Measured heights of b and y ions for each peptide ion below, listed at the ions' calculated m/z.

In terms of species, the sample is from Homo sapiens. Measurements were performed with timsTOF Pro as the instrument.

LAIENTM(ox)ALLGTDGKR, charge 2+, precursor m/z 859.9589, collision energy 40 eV
- (360.235, 100) [y3]
- (427.255, 98) [b4]
- (633.331, 97) [y6]
- (860.418, 94) [b8]
- (789.381, 92) [b7]
- (541.298, 76) [b5]
- (859.500, 71) [y8]
- (576.310, 67) [y5]
- (1421.705, 52) [y13]
- (746.416, 44) [y7]
- (973.502, 44) [b9]
- (930.537, 38) [y9]
- (1292.663, 19) [y12]
- (642.346, 17) [b6]

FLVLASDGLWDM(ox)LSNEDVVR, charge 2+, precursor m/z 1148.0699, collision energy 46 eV
- (360.228, 100) [b3]
- (617.325, 99) [y5]
- (473.312, 97) [b4]
- (746.408, 92) [b7]
- (274.187, 86) [y2]
- (931.484, 79) [y8]
- (916.514, 77) [b9]
- (488.283, 75) [y4]
- (731.368, 66) [y6]
- (631.381, 62) [b6]
- (1102.593, 61) [b10]
- (1477.740, 57) [b13]
- (261.160, 56) [b2]
- (544.349, 53) [b5]
- (1078.520, 45) [y9]
- (1217.620, 43) [b11]
- (818.400, 42) [y7]
- (1193.547, 36) [y10]
- (803.430, 35) [b8]

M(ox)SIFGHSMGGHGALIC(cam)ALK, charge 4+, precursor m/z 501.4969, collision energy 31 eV
- (491.779, 100) [y9++]
- (548.800, 94) [y11++]
- (608.255, 89) [b12++]
- (552.249, 76) [b5]
- (604.349, 75) [y5]
- (845.491, 73) [y8]
- (491.265, 61) [y4]
- (579.745, 61) [b11++]
- (345.157, 57) [b6++]
- (331.234, 50) [y3]
- (982.550, 50) [y9]
- (643.774, 44) [b13++]
- (717.433, 33) [y6]
- (788.470, 22) [y7]

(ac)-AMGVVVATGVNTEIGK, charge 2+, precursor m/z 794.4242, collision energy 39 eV
- (401.185, 100) [b4]
- (500.254, 73) [b5]
- (302.117, 69) [b3]
- (1088.595, 47) [y11]
- (1187.663, 24) [y12]
- (918.489, 21) [y9]
- (771.407, 14) [b8]
- (1343.753, 14) [y14]
- (1286.731, 14) [y13]
- (599.322, 8) [b6]
- (760.420, 7) [y7]
- (1271.630, 7) [b13]
- (1142.587, 5) [b12]
- (817.441, 3) [y8]
- (989.526, 2) [y10]

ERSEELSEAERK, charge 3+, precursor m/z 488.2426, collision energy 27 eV
- (631.268, 100) [b5]
- (719.368, 63) [y6]
- (502.226, 43) [b4]
- (503.294, 38) [y4]
- (632.336, 28) [y5]
- (744.352, 17) [b6]
- (316.138, 11) [b5++]
- (360.188, 10) [y6++]
- (373.183, 10) [b3]
- (432.257, 9) [y3]
- (251.616, 8) [b4++]
- (960.427, 8) [b8]
- (252.150, 8) [y4++]
- (589.288, 8) [y10++]
- (831.384, 8) [b7]
- (416.196, 8) [b7++]
- (303.214, 7) [y2]
- (545.772, 7) [y9++]
- (832.452, 7) [y7]
- (416.730, 5) [y7++]
- (667.339, 4) [y11++]
- (658.807, 4) [b11++]
- (961.495, 2) [y8]
- (316.672, 2) [y5++]
- (286.151, 2) [b2]

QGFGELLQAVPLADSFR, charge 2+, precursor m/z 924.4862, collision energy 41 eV
- (805.420, 100) [y7]
- (1103.584, 28) [y10]
- (904.489, 23) [y8]
- (975.526, 23) [y9]
- (745.388, 17) [b7]
- (632.304, 16) [b6]
- (1043.552, 14) [b10]
- (524.246, 11) [y4]
- (409.219, 10) [y3]
- (519.220, 10) [b5]
- (873.446, 9) [b8]
- (333.156, 9) [b3]
- (595.283, 8) [y5]
- (944.484, 8) [b9]
- (1216.668, 7) [y11]
- (322.187, 7) [y2]
- (1329.753, 5) [y12]
- (708.367, 4) [y6]
- (390.177, 3) [b4]
- (1140.605, 3) [b11]
- (1458.795, 2) [y13]
- (1673.853, 2) [b16]
- (1515.817, 1) [y14]

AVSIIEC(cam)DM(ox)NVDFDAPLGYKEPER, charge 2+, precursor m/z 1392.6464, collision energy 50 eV
- (821.415, 100) [y6]
- (401.214, 92) [y3]
- (1088.573, 91) [y9]
- (1421.706, 82) [y12]
- (1035.448, 72) [b9]
- (530.257, 71) [y4]
- (1159.611, 51) [y10]
- (878.437, 46) [y7]
- (888.413, 34) [b8]

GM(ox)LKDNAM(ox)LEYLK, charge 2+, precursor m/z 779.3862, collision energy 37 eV
- (423.260, 100) [y3]
- (893.386, 88) [b8]
- (665.387, 71) [y5]
- (1112.529, 63) [y9]
- (746.350, 60) [b7]
- (675.313, 57) [b6]
- (561.270, 51) [b5]
- (812.422, 43) [y6]
- (1240.624, 41) [y10]
- (1298.576, 36) [b11]
- (260.197, 34) [y2]
- (1006.470, 26) [b9]
- (552.303, 24) [y4]
- (883.459, 13) [y7]
- (997.502, 13) [y8]